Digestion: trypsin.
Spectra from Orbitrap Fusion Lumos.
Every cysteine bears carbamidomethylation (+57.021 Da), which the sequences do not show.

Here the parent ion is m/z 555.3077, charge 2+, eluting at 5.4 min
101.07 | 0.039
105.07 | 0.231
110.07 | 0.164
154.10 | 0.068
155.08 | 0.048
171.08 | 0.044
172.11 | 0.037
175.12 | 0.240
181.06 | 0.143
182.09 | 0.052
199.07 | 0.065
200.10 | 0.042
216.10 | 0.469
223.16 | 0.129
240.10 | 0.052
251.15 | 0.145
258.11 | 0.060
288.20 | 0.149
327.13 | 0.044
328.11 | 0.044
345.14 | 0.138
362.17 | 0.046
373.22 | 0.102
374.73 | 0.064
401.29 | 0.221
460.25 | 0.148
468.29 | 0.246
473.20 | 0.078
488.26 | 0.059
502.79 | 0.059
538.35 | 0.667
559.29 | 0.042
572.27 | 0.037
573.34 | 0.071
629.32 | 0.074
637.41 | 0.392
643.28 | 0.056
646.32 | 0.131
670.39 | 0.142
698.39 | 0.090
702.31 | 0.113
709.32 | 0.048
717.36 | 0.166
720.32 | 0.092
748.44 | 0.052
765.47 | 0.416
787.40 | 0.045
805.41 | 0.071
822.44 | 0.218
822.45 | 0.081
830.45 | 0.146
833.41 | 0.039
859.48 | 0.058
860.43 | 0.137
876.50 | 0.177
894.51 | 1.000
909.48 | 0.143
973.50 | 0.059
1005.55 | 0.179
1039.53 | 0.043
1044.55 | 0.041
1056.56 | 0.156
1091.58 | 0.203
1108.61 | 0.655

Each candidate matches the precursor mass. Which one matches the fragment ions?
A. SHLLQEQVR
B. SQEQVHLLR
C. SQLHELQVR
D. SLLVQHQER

B, SQEQVHLLR. b and y ions that find a matching peak: 1 for A, 12 for B, 3 for C and 2 for D.

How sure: 99%
Peak identities: immonium Q = 101.07; immonium H = 110.07; y1 = 175.12; b2-NH3 = 199.07; b2 = 216.10; internal HL-CO = 223.16; internal QE-H2O = 240.10; internal HL = 251.15; internal QE = 258.11; y2 = 288.20; b3-H2O = 327.13; b3-NH3 = 328.11; b3 = 345.14; y6-NH3^2 = 374.73; y3 = 401.29; b4 = 473.20; y8-H2O^2 = 502.79; y4 = 538.35; b5 = 572.27; y5 = 637.41; b6 = 709.32; y6-NH3 = 748.44; y6 = 765.47; y7-H2O = 876.50; y7 = 894.51; y8-NH3 = 1005.55